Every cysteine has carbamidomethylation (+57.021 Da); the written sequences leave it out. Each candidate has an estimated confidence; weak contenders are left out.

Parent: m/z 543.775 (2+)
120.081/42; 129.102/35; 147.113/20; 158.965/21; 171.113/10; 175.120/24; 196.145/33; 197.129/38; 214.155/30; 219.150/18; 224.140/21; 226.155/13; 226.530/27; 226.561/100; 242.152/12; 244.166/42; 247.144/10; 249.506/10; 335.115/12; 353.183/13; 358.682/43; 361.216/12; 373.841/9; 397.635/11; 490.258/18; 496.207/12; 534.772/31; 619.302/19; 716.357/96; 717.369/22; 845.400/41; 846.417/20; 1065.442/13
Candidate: QLEPEESVR 0.99
Molecular formula: C45H75N13O18
Calculated monoisotopic mass: 1085.5353 Da
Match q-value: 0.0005
Protein: NAD-binding protein (FOMPIDRAFT_161484, S8EE36)
Measured neutral mass: 1085.535 Da
Stretches of unproven order: Q1-L2, S7-V8
Fragment assignments:
y1	175.120
a2	214.155
b2-H2O	224.140
b2	242.152
b3-H2O	353.183
y6²⁺	358.682
y3	361.216
y4	490.258
p-H2O²⁺	534.772
y5	619.302
y6	716.357
y7	845.400

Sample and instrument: Derived from Fomitopsis pinicola. The proteins underwent trypsin digestion. Acquired on Orbitrap Exploris 480.